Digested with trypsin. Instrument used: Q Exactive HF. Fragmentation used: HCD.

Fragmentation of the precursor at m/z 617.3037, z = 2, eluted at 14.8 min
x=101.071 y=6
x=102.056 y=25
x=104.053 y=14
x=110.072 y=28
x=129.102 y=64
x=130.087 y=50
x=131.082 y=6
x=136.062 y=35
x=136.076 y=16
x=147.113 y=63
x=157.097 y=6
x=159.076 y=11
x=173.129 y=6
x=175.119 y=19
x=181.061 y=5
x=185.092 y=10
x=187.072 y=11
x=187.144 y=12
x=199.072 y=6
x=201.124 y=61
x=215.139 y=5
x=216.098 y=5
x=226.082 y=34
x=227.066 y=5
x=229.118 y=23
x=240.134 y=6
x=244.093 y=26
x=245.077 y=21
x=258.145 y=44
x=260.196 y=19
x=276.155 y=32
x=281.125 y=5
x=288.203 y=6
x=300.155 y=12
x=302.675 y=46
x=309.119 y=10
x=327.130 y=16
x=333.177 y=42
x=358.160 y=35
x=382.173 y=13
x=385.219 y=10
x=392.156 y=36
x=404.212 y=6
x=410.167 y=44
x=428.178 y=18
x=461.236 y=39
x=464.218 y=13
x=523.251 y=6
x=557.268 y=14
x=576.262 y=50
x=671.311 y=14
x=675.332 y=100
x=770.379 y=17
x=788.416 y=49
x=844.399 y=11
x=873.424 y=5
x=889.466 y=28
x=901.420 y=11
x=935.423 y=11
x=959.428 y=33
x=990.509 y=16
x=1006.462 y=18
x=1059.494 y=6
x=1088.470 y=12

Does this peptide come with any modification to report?
Modifications to report: none.

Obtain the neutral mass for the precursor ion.
1232.593 Da [(m/z − 1.00728) × 2].

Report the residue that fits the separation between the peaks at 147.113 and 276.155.
The difference is 129.042, which corresponds to glutamate (E), residue mass 129.043.

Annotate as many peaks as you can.
ion	m/z
immonium E	102.056
immonium M	104.053
y1-H2O+	129.102
y1-NH3+	130.087
y1+	147.113
y2-H2O+	258.145
y2+	276.155
y3+	333.177
b3+	385.219
y4+	464.218
b5+	557.268
b6+	671.311
b7+	770.379
a8+	873.424
b8+	901.420

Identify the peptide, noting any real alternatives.
RLDGDNVMGEK - 90%

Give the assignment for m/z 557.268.
The signal at m/z 557.268 is annotated b5+: the first 5 residues (RLDGD), charge 1+.

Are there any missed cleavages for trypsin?
n = 1; after R1.

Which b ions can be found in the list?
b3, b5, b6, b7 and b8.